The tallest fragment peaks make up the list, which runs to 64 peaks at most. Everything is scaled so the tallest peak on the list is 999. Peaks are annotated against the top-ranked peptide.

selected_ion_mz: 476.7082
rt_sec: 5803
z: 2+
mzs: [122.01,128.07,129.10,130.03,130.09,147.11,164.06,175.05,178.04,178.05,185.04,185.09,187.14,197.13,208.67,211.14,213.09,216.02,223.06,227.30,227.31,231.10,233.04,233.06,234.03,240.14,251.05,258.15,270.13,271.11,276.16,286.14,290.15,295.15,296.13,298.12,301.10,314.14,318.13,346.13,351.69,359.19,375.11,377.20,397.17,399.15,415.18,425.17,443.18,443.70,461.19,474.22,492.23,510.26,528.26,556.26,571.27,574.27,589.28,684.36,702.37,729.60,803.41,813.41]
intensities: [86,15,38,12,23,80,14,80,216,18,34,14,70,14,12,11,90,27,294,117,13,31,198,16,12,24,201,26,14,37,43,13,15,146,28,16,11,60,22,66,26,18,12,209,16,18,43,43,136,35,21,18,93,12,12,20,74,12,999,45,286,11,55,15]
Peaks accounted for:
- 147.11: y1
- 276.16: y2
- 377.20: y3
- 492.23: y4
- 589.28: y5
- 295.15: y5^2
- 702.37: y6
- 351.69: y6^2
- 803.41: y7
- 251.05: b2
- 461.19: b4
- 129.10: y1-18
- 130.09: y1-17
- 258.15: y2-18
- 359.19: y3-18
- 474.22: y4-18
- 571.27: y5-18
- 286.14: y5-18^2
- 684.36: y6-18
- 233.04: b2-18
- 346.13: b3-18
- 443.18: b4-18
- 122.01: a1
- 223.06: a2
- 185.09: int. PD-28
- 211.14: int. LP
- 213.09: int. PD
- 231.10: int. TE
- 296.13: int. PDT-18
- 314.14: int. PDT
Likeliest peptide: C[Methylthio]TLPDTEK
Probability correct: 99%
Competing matches: none in contention
Formula: C38H65N9O15S2
Monoisotopic mass: 951.4042 Da
Cleavages seen: 7 of 7
Protein match: Albumin (ALB, P02769)
Protein's organism: Bos taurus
Measured neutral mass: 951.402 Da
Cleavage: one end was not made by the enzyme

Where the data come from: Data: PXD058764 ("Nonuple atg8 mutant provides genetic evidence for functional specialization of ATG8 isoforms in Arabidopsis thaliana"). The sample material stems from Arabidopsis thaliana. Conditions of this sample: strain: Col-0; material: seedlings, 7-day-old; extract: streptavidin pull-down of biotinylated proteins, on-bead trypsin digest. The proteins underwent trypsin digestion. Fragmentation was carried out by HCD, with Orbitrap Exploris 480 as the instrument.